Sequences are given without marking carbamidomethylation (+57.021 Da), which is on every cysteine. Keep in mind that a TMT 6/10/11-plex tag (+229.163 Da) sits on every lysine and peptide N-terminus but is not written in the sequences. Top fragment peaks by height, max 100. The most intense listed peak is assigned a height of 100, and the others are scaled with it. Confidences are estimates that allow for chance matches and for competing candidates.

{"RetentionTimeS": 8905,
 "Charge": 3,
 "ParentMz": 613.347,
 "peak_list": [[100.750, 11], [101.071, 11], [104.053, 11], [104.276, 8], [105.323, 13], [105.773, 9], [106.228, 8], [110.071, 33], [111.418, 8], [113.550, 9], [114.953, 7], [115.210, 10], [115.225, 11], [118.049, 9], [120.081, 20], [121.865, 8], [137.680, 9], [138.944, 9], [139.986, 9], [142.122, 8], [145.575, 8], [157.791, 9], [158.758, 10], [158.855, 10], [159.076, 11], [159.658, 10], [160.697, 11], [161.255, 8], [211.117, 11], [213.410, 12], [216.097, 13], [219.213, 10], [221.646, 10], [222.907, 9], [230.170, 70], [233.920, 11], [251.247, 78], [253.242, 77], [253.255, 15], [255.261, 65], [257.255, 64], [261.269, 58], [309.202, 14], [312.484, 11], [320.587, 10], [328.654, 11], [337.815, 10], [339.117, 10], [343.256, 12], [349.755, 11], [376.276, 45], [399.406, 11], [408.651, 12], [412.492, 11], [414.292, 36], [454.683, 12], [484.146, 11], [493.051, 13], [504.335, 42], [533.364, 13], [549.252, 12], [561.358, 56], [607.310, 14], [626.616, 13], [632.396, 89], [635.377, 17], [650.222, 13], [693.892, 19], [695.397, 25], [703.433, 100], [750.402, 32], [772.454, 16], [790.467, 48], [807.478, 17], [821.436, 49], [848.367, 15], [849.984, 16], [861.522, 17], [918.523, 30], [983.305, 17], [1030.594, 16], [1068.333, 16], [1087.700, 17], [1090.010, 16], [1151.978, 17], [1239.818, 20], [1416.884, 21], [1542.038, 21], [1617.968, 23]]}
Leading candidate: LAFAASQVADMQK - 0.99
PTMs: only the fixed ones; Calculated monoisotopic mass: 1837.0173 Da; Intensity explained: 37%; Bond coverage: 12 of 12; Precursor neutral mass: 1837.019 Da
Marked peaks: 101.071 -> imm(Q), 104.053 -> imm(M), 120.081 -> imm(F), 230.170 -> whole tag, 343.256 -> b1, 376.276 -> y1, 414.292 -> b2, 504.335 -> y2, 533.364 -> a3, 561.358 -> b3, 632.396 -> b4, 635.377 -> y3, 703.433 -> b5, 750.402 -> y4, 772.454 -> b6-H2O, 790.467 -> b6, 821.436 -> y5, 918.523 -> b7

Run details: The sample derives from Mytilus galloprovincialis. Recorded for this sample: run type: fraction series; material: gills; mixed conditions: control, solvent control (acetone) and TDCPP 10 µg/L at 7 and 28 days; extract: high pH reversed-phase peptide fraction; fraction: fraction 7. Proteolysis: trypsin. The peptides were measured on LTQ Orbitrap Elite.